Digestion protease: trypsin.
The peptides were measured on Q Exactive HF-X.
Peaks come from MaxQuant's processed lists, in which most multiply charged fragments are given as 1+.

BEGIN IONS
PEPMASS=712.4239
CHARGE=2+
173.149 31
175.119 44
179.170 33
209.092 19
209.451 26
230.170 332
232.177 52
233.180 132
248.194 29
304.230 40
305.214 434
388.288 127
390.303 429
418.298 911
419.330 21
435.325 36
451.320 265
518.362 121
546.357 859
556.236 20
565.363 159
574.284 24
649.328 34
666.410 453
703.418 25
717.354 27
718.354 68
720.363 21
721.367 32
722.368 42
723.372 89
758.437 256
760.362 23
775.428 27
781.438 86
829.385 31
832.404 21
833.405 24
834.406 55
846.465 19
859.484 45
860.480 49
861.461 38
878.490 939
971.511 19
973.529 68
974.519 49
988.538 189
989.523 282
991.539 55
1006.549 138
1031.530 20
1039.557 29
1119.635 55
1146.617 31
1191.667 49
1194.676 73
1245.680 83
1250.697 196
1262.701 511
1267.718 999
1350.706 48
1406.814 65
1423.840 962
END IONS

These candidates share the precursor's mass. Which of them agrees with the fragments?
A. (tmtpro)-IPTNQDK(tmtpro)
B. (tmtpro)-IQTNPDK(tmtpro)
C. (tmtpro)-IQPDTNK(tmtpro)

C
b and y ions matched: 4 for A, 6 for B and 11 for C.

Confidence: firm
Fragment matches: 305.214 (whole tag), 390.303 (a(1)), 418.298 (b(1)), 451.320 (y(1)), 518.362 (a(2)), 546.357 (b(2)), 565.363 (y(2)), 666.410 (y(3)), 703.418 (precursor-H2O++), 758.437 (b(4)), 781.438 (y(4)), 859.484 (b(5)), 860.480 (y(5)-H2O), 861.461 (y(5)-NH3), 878.490 (y(5)), 973.529 (b(6)), 974.519 (b(6) 13C), 988.538 (y(6)-H2O), 989.523 (y(6)-NH3), 1006.549 (y(6)), 1423.840 (precursor)